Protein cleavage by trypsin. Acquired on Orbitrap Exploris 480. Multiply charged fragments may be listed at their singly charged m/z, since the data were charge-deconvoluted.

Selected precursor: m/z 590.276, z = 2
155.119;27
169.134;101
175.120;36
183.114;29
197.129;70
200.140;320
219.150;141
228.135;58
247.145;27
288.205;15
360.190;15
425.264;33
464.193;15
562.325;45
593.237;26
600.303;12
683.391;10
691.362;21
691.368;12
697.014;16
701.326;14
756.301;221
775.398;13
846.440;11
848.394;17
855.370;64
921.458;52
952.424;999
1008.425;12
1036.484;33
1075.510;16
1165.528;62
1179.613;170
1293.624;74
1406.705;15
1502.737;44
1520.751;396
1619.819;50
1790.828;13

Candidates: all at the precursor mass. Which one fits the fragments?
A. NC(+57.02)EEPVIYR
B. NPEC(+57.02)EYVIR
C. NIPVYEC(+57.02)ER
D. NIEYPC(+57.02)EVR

Answer: C, NIPVYEC(+57.02)ER. b and y ions matched in the spectrum: 1 for A, 2 for B, 7 for C and 3 for D.

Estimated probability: 0.99
Assignments: 169.134 = internal PV-CO | 175.120 = y_1 | 197.129 = internal PV | 200.140 = a_2 | 228.135 = b_2 | 360.190 = internal PVY | 464.193 = y_3 | 593.237 = y_4 | 756.301 = y_5 | 855.370 = y_6 | 952.424 = y_7